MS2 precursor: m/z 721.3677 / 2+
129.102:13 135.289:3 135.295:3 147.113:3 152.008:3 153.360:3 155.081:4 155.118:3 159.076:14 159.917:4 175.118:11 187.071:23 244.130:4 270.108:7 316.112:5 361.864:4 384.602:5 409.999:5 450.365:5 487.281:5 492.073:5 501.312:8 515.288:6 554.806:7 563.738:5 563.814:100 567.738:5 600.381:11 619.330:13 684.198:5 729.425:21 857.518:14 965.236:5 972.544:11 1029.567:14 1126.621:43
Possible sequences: {"DAEPGN[Deamidated]KEVNVLR": "99%"}
Modified residues: deamidation on N6
Theoretical neutral mass: 1440.7209 Da
Mass error: -0.0 ppm
Bonds covered: 9 of 12
Protein: Cysteine-rich domain-containing protein (Fjoh_4582, A5FB44)
Location: 200-212
Organism: Flavobacterium johnsoniae
Precursor neutral mass: 1440.721 Da
Explained peaks:
155.081	int. PG
159.076	a2
175.118	y1
187.071	b2
244.130	int. N[Deamidated]K
270.108	int. PGN[Deamidated]
316.112	b3
501.312	y4
515.288	y9^2
554.806	y10-H2O^2
563.814	y10^2
600.381	y5
619.330	y11-H2O^2
729.425	y6
857.518	y7
972.544	y8
1029.567	y9
1126.621	y10

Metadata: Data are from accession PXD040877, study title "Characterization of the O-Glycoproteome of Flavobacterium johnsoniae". The sample originates from Flavobacterium johnsoniae UW101. Recorded for this sample: strain: UW101; extract: SDS-PAGE gel bands, trypsin digest. Digestion: trypsin. These spectra were measured on Orbitrap Fusion Lumos.